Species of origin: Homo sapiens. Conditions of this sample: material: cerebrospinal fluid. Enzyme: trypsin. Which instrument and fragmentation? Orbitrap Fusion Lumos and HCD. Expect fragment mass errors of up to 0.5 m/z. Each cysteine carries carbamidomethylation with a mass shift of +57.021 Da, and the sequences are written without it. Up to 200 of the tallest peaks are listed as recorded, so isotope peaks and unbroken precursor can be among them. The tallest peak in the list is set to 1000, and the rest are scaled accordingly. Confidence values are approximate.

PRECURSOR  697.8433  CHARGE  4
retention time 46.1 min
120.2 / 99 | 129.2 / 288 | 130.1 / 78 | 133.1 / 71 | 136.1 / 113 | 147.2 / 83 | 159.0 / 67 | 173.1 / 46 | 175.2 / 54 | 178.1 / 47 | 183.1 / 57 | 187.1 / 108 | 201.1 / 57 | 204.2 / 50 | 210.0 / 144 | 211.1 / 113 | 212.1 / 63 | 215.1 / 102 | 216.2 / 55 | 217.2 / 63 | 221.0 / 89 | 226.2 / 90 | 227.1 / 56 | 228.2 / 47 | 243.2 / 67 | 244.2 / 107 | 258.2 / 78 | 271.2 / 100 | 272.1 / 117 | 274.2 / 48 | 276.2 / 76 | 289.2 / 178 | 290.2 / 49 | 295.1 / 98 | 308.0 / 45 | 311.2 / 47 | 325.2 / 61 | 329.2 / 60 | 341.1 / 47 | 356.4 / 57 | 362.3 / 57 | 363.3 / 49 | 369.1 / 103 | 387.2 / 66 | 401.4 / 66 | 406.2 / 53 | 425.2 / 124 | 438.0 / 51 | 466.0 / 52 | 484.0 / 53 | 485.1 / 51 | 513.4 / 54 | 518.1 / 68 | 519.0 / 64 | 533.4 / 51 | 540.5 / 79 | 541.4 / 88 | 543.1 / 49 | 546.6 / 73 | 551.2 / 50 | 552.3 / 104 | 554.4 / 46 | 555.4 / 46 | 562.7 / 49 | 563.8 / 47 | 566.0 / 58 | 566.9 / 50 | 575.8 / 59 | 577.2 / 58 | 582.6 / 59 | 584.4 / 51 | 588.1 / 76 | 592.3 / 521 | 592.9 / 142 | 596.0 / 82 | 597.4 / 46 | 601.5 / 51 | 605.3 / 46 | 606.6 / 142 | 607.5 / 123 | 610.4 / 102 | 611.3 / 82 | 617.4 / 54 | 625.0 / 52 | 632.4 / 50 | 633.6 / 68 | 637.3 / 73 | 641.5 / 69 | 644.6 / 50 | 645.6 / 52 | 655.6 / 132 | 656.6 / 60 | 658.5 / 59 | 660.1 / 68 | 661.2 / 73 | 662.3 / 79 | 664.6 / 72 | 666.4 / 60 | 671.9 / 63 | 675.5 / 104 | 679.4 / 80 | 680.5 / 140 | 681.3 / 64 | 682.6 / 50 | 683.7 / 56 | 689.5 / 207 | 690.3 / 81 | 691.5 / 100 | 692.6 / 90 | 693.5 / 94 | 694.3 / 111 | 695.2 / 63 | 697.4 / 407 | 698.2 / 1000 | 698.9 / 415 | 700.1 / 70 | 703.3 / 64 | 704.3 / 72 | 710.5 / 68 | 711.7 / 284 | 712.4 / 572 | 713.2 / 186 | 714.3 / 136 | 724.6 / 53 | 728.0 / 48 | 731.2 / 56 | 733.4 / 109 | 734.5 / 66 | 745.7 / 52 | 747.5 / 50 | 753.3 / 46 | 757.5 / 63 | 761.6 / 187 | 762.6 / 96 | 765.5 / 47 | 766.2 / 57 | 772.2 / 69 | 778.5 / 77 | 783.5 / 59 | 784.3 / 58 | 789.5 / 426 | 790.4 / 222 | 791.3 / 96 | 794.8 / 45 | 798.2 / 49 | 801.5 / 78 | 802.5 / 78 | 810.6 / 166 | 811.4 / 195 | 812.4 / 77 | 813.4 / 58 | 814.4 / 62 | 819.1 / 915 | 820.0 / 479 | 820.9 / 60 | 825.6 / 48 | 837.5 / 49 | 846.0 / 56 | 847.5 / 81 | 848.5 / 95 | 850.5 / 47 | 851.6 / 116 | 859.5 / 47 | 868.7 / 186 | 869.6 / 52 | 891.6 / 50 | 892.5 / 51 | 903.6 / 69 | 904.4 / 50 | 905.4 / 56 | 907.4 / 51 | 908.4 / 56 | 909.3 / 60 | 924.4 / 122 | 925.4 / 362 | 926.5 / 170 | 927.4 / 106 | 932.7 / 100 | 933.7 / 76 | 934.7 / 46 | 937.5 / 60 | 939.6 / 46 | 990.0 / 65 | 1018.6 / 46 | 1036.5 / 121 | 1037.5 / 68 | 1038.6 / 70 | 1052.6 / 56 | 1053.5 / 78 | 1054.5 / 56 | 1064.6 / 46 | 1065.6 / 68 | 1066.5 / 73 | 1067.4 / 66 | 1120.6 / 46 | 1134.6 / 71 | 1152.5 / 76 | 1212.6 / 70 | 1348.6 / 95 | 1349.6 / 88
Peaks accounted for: 147.2 (y1), 276.2 (y2), 552.3 (y4), 712.4 (y5), 811.4 (y6), 925.4 (y7), 1053.5 (y8), 1152.5 (y9), 289.2 (b2), 847.5 (b7), 1212.6 (b10), 655.6 (b11^2), 711.7 (b12^2), 761.6 (b13^2), 819.1 (b14^2), 546.6 (b14^3), 868.7 (b15^2), 932.7 (b16^2), 129.2 (y1-H2O), 258.2 (y2-H2O), 694.3 (y5-H2O), 271.2 (b2-H2O), 272.1 (b2-NH3), 369.1 (b3-NH3), 120.2 (imm F), 695.2 (y5-H2O 13C), 713.2 (y5 13C), 812.4 (y6 13C), 926.5 (y7 13C), 1054.5 (y8 13C)
What it could be:
1. CKPVNTFVHEPLVDVQNVCFQ(deam)EK [98%]
Mods: deamidation on Q21 | Molecular formula: C123H190N32O38S2 | From protein: Ribonuclease pancreatic (RNASE1, P07998) | Location: 68-90 | Species: Homo sapiens | Precursor neutral mass: 2787.344 Da